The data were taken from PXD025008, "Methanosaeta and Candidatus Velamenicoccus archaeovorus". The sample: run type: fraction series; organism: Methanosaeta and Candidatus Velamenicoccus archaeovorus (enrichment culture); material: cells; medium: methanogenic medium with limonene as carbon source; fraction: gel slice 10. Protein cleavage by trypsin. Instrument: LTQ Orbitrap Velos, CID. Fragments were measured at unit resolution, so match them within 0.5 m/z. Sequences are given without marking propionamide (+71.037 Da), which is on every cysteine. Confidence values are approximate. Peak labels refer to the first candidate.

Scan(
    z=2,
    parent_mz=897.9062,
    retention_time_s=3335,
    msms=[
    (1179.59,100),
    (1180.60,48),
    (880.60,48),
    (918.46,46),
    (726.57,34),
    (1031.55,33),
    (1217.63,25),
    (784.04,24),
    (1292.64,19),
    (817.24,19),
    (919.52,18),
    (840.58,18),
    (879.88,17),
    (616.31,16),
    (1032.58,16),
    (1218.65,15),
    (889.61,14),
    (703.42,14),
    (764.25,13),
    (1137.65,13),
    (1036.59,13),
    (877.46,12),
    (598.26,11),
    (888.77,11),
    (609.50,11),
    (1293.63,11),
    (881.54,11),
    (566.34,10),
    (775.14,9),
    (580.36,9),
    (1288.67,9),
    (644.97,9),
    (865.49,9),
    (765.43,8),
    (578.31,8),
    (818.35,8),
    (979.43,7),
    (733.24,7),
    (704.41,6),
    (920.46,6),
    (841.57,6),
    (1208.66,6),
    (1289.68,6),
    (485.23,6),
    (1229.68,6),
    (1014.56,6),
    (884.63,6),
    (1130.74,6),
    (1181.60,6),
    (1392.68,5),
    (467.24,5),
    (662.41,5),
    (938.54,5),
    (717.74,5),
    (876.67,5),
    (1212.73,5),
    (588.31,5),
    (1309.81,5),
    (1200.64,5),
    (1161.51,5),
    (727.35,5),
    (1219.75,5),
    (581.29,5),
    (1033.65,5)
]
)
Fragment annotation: y4 at 566.34 | b5 at 578.31 | y9 2+ at 609.50 | y10 2+ at 644.97 | y5 at 703.42 | y5 isotope at 704.41 | y11 2+ at 726.57 | b6 at 764.25 | b6 isotope at 765.43 | y12 2+ at 784.04 | y13 2+ at 840.58 | b7 at 877.46 | p-H2O 2+ at 888.77 | y7 at 918.46 | y7 isotope at 919.52 | y8-NH3 at 1014.56 | y8 at 1031.55 | y8 isotope at 1032.58 | y9-NH3 at 1200.64 | y9 at 1217.63 | y9 isotope at 1218.65 | b10 at 1229.68 | y10 at 1288.67 | y10 isotope at 1289.68 | b11 at 1392.68
Likeliest peptide: DIDYAWITNHYNNR
P(correct): 0.90
Modified residues: none; Elemental formula: C80H111N23O25; Error: -8.0 ppm; Share of listed intensity explained: 43%